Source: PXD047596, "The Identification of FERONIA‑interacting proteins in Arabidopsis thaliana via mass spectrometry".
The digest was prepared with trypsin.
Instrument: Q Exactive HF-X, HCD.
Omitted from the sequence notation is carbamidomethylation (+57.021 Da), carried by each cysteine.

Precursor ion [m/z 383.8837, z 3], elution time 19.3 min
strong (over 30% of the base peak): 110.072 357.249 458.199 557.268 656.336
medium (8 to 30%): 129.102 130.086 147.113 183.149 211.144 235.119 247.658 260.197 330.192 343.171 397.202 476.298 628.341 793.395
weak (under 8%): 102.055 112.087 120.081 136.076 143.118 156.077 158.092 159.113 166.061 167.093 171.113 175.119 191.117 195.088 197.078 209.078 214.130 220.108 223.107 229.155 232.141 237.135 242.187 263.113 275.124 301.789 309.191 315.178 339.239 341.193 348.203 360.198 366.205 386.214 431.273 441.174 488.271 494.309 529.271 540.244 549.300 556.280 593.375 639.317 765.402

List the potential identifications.
RGEDVVHPLK
Conf.: high
Lower-ranked matches: none in contention

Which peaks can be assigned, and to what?
147.113 -> y(1), 260.197 -> y(2), 357.249 -> y(3), 494.309 -> y(4), 247.658 -> y(4)++, 593.375 -> y(5), 214.130 -> b(2), 343.171 -> b(3), 458.199 -> b(4), 557.268 -> b(5), 656.336 -> b(6), 793.395 -> b(7), 397.202 -> b(7)++, 129.102 -> y(1)-H2O, 130.086 -> y(1)-NH3, 242.187 -> y(2)-H2O, 339.239 -> y(3)-H2O, 476.298 -> y(4)-H2O, 488.271 -> y(9)-H2O++, 441.174 -> b(4)-NH3, 540.244 -> b(5)-NH3, 315.178 -> a(3), 529.271 -> a(5), 628.341 -> a(6), 765.402 -> a(7), 183.149 -> int(PL-CO), 211.144 -> int(PL), 235.119 -> int(HP), 237.135 -> int(VH), 348.203 -> int(HPL), 102.055 -> imm E, 110.072 -> imm H, 112.087 -> imm R-NH3

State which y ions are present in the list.
y1, y2, y3, y4 and y5.

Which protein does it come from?
Chaperone protein dnaJ 3 (ATJ3, Q94AW8), residues 117 to 126 (other genes whose proteins hold it: 3).